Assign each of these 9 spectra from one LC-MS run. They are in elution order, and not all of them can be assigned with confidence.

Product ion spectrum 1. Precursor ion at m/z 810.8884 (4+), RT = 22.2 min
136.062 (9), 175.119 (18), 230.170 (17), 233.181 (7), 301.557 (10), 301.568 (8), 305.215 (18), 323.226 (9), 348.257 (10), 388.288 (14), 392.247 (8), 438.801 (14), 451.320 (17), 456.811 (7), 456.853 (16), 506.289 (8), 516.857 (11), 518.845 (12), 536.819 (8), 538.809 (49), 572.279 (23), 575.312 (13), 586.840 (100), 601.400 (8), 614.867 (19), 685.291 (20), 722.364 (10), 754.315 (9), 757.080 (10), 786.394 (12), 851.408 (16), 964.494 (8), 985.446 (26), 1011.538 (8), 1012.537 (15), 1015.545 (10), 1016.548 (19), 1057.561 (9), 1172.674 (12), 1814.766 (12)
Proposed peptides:
* [TMTpro]-GGSSEELHDS[Phospho]PRDNSDPAK[TMTpro]PGNER at M+1 (confidence 0.75)
* [TMTpro]-GGSSEELHDSPRDNS[Phospho]DPAK[TMTpro]PGNER at M+1 (confidence 0.15)
Same sequence; the site is what is uncertain.
Peak identities, assuming the first: y8^2+ 586.840; b16-98^2+ 985.446; y5 572.279; internal PRDNSD 685.291; intact tag 305.215; y1 175.119; b6 851.408; b4-18 575.312; y8 1172.674; b5 722.364; b7 964.494; b3 506.289; internal PAK[TMTpro] 601.400

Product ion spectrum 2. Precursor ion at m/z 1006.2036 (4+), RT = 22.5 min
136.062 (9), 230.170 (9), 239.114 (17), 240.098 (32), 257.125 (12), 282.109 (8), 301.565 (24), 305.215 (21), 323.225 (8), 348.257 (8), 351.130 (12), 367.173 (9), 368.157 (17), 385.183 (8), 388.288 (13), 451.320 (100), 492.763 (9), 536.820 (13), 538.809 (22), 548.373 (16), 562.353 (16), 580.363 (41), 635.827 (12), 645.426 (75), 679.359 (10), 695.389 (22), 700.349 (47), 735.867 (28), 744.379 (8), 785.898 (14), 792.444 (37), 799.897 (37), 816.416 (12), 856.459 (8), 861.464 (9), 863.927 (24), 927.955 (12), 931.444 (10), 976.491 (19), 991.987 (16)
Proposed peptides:
* [TMTpro]-EREHQASQEAQQQQQQQGLS[Phospho]DQDS[Phospho]PDEK[TMTpro] at M+1 (confidence 0.95)
Peak identities: y1 451.320; b9^2+ 700.349; y2 580.363; y4 792.444; b11^2+ 799.897; b10^2+ 735.867; b12^2+ 863.927; y3 695.389; intact tag 305.215; y6-98 976.491; y2-18 562.353; b14^2+ 991.987; internal QQ 257.125; b13^2+ 927.955; b8^2+ 635.827; y5-98 861.464; b5^2+ 492.763; b4 856.459; internal QQQ 385.183

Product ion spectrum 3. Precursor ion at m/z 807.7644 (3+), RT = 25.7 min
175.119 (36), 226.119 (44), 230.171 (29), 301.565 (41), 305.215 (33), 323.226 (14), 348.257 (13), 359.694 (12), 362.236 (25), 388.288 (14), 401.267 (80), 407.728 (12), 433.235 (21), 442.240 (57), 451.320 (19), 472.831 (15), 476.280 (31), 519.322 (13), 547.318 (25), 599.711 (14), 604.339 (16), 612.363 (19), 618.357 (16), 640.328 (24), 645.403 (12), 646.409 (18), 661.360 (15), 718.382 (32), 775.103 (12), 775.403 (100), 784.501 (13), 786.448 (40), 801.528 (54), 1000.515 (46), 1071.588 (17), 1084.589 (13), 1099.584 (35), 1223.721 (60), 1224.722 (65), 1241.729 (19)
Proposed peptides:
* [TMTpro]-GNAGGGGPQVPQQS[Phospho]PPK[TMTpro]R at M+1 (confidence 0.99)
Peak identities: b7 775.403; y4^2+ 401.267; y8-98 M+1 1224.722; y8-98 1223.721; y4 801.528; b9 1000.515; internal PQ 226.119; y1 175.119; b10 1099.584; intact tag 305.215; b6 718.382; b2 476.280; b3 547.318; b1 362.236; y8-98^2+ 612.363; a10 1071.588; b4 604.339; b5 661.360; a3 519.322; y4-17 784.501

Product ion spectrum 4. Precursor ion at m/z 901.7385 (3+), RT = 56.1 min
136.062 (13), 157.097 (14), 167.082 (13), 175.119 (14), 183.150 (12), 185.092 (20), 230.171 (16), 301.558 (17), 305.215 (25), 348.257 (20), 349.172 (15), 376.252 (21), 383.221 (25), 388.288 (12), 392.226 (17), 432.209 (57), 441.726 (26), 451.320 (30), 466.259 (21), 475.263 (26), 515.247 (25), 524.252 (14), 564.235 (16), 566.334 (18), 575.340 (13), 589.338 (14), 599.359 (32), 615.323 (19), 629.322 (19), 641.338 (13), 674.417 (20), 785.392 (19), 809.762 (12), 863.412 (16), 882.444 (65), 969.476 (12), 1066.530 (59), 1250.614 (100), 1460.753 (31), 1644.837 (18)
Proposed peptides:
* [TMTpro]-S[Phospho]RS[Phospho]PS[Phospho]PSPLPSPSPGSGPSAGPR (confidence 0.70)
* [TMTpro]-S[Phospho]RS[Phospho]PSPS[Phospho]PLPSPSPGSGPSAGPR (confidence 0.15)
Same sequence; the site is what is uncertain.
Peak identities, assuming the first: y14 1250.614; y10 882.444; y12 1066.530; y16 1460.753; y10^2+ 441.726; intact tag 305.215; y9 785.392; y18 1644.837; b3-98^2+ 349.172; y1 175.119; y7 641.338; y11 969.476

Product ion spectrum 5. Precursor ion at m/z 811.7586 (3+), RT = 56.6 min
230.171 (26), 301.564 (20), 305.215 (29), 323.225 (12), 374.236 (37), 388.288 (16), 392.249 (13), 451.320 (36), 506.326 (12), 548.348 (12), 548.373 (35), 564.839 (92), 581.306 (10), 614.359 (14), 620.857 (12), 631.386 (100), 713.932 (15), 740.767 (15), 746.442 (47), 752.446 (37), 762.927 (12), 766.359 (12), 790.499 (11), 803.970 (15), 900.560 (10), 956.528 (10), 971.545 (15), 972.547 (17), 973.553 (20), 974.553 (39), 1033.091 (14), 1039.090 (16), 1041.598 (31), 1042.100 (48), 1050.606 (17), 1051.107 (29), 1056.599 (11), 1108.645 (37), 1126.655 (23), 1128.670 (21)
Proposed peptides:
* [TMTpro]-SRT[Phospho]PSLPT[Phospho]PPTREPK[TMTpro] at M+1 (confidence 0.45)
* [TMTpro]-SRT[Phospho]PS[Phospho]LPTPPTREPK[TMTpro] at M+1 (confidence 0.15)
Same sequence; the site is what is uncertain.
Peak identities, assuming the first: b3-98 631.386; y7^2+ 564.839; y1 451.320; y2 548.373; intact tag 305.215; y7 1128.670; b1 392.249; b2 548.348; internal PPTRE 581.306

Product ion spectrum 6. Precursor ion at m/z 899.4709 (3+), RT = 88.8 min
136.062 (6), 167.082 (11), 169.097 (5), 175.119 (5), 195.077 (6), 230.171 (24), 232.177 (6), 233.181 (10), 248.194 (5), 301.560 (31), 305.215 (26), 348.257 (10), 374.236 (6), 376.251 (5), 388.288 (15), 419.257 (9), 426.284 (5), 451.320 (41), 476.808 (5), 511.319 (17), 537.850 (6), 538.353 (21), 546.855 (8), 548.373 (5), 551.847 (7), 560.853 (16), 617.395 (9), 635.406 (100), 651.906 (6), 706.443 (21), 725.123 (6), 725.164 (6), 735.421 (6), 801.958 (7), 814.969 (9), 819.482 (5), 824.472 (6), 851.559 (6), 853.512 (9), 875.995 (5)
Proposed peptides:
* [TMTpro]-NK[TMTpro]TS[Phospho]VISQS[Phospho]EFAPSK[TMTpro] at M+1 (confidence 0.50)
* [TMTpro]-NK[TMTpro]TS[Phospho]VIS[Phospho]QSEFAPSK[TMTpro] at M+1 (confidence 0.45)
Same sequence; the site is what is uncertain.
Peak identities, assuming the first: y3 635.406; y1 451.320; intact tag 305.215; y2 538.353; y4 706.443; b4-98^2+ 511.319; b5-98^2+ 560.853; y5 853.512; y3-18 617.395; b1 419.257; b2 851.559; internal AP 169.097; b2^2+ 426.284; b3^2+ 476.808

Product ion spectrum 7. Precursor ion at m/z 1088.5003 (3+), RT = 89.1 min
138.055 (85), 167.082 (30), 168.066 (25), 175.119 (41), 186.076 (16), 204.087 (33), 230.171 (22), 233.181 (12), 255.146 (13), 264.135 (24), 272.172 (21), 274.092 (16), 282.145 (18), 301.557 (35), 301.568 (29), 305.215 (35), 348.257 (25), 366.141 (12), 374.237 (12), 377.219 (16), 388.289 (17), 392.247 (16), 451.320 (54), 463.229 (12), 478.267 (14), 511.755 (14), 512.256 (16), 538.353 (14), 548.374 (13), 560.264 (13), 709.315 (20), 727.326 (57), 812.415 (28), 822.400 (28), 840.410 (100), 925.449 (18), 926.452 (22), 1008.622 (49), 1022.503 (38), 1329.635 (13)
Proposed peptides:
* [+304.2071]-SSC[+58.0055]SLPPSLTTSTLAS[+79.9663]PS[+79.9663]PPSSGHSTPR at M+2 (confidence 0.20)
* [+304.2071]-SSC[+58.0055]SLPPS[+79.9663]LTTSTLASPS[+79.9663]PPSSGHSTPR at M+2 (confidence 0.20)
* [+304.2071]-SSC[+58.0055]SLPPSLTTS[+79.9663]TLASPS[+79.9663]PPSSGHSTPR at M+2 (confidence 0.05)
* [+304.2071]-SSC[+58.0055]SLPPS[+79.9663]LTTSTLAS[+79.9663]PSPPSSGHSTPR at M+2 (confidence 0.05)
Same sequence; the site is what is uncertain.
Peak identities, assuming the first: b5 840.410; b4 727.326; y1 175.119; y10 1022.503; intact tag 305.215; b5-18 822.400; a5 812.415; internal PPS-18 264.135; y9 M+1 926.452; y2 272.172; b4-18 709.315; y9 925.449; internal PPS 282.145; y10^2+ M+1 512.256; b1 392.247; y10^2+ 511.755; y2-17 255.146; y9^2+ 463.229

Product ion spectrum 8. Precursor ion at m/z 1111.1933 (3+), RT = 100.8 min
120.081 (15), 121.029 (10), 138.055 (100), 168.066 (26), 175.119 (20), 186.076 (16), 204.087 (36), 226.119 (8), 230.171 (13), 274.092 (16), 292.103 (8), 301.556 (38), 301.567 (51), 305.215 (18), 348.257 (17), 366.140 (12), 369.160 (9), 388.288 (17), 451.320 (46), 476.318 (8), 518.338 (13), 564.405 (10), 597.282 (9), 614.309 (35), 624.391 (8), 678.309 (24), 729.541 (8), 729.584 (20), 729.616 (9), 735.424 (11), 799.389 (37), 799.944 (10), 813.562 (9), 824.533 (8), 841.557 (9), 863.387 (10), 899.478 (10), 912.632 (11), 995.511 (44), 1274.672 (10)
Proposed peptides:
* [TMTpro]-GRIPIVAQNSEEES[Phospho]PLS[Phospho]PVGQPM[Oxidation]GMAR at M+1 (confidence 0.45)
* [TMTpro]-GRIPIVAQNSEEES[Phospho]PLS[Phospho]PVGQPMGM[Oxidation]AR at M+1 (confidence 0.45)
Same sequence; the site is what is uncertain.
Peak identities, assuming the first: y10-64 995.511; y8-64 799.389; y6-64 614.309; y6 678.309; y1 175.119; intact tag 305.215; b2 518.338; b11^2+ 735.424; b12^2+ 799.944; y8 863.387; b5 841.557; a5 813.562; b5-17 824.533

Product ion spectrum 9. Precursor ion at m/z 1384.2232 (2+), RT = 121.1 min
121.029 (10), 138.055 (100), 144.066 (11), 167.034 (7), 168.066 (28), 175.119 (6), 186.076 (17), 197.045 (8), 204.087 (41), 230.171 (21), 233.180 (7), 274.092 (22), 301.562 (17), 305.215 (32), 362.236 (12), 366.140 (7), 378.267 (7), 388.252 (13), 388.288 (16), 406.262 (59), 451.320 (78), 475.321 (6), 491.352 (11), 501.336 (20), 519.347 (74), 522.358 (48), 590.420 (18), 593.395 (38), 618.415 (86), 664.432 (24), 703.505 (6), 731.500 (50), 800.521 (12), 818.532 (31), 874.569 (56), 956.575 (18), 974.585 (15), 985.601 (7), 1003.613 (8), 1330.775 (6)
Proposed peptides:
* [TMTpro]-TLVLSSS[Phospho]PTS[Phospho]PTQEPLAAAK[TMTpro] at M+1 (confidence 0.45)
* [TMTpro]-TLVLSS[Phospho]SPTS[Phospho]PTQEPLAAAK[TMTpro] at M+1 (confidence 0.15)
* [TMTpro]-TLVLSSS[Phospho]PTSPT[Phospho]QEPLAAAK[TMTpro] at M+1 (confidence 0.15)
* [TMTpro]-TLVLSSS[Phospho]PT[Phospho]SPTQEPLAAAK[TMTpro] at M+1 (confidence 0.05)
Same sequence; the site is what is uncertain.
Peak identities, assuming the first: b3 618.415; y1 451.320; b2 519.347; b1 406.262; y6 874.569; b4 731.500; y2 522.358; y3 593.395; intact tag 305.215; b5 818.532; y4 664.432; b2-18 501.336; a3 590.420; b7-98 974.585; b5-18 800.521; a2 491.352; y7 1003.613; a1 378.267; y7-18 985.601; a4 703.505

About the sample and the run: Sample origin: Mus musculus. Brains lysed, digested, labeled with 16 TMT tags and pooled; basic pH RP fractionation, 95% phosphopeptide enrichment and 5% whole proteome; nano-LC 2.5 h (proteome) or 4 h (phospho) gradient on Q Exactive HF. Conditions of this sample: material: brain. The digest was prepared with trypsin. The measurements used Q Exactive HF as the mass spectrometer and HCD for fragmentation.